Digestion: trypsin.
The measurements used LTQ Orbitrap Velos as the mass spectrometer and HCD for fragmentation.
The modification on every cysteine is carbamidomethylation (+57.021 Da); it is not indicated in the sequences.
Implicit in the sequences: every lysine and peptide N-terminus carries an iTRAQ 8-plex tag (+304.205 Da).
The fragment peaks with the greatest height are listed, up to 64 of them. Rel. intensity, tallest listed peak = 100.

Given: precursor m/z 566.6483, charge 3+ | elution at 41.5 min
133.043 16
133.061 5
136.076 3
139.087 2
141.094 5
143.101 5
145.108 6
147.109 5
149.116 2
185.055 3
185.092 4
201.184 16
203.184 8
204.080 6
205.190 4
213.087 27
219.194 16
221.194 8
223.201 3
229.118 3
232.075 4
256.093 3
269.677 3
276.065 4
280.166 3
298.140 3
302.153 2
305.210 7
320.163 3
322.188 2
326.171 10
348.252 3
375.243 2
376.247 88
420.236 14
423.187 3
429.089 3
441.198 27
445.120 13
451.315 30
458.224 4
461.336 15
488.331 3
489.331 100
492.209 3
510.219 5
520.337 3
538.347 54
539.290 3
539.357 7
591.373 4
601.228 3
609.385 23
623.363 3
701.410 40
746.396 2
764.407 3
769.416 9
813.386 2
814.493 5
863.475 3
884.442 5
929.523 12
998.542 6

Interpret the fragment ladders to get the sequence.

For precursor m/z 566.6483 and charge 3+: neutral mass 1696.923 Da.

y fragments, read from the C-terminus, starting with one water and one proton (19.018):
y1 451.315: +432.297 = K(+304.21)
y2 538.347: +87.032 = S
y3 609.385: +71.038 = A
y4 769.416: +160.031 = C(+57.02)
y5 884.442: +115.026 = D
The whole peptide (MH+) lies 813.49 above the last y ion, matching residues left unassigned

b-ion ladder, read starting at the N-terminus, from a single proton (1.007):
b1 376.247: +375.240 = A with the terminal +304.21
b2 489.331: +113.084 = L/I
b4 701.410: +212.079 = possibly D + P
b5 814.493: +113.083 = L/I
b6 929.523: +115.030 = D

From these steps alone: AL{212.079}LDCASK. Read L as L or I.

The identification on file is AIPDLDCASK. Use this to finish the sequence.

212.079 = PD (calculated 212.080)
Whole peptide: calculated 1696.928 Da, measured 1696.923.

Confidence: confident, 99%
Labelled peaks: 451.315: y1+; 538.347: y2+; 269.677: y2++; 609.385: y3+; 769.416: y4+; 884.442: y5+; 376.247: b1+; 489.331: b2+; 701.410: b4+; 814.493: b5+; 929.523: b6+; 520.337: y2-H2O+; 591.373: y3-H2O+; 348.252: a1+; 461.336: a2+; 185.092: internal PD-CO; 204.080: internal CA-CO; 213.087: internal PD; 229.118: internal DL; 232.075: internal CA; 276.065: internal DC; 326.171: internal IPD; 441.198: internal PDLD; 601.228: internal PDLDC; 133.043: Imm-C(cam); 305.210: cleaved tag; 539.357: y2+ isotope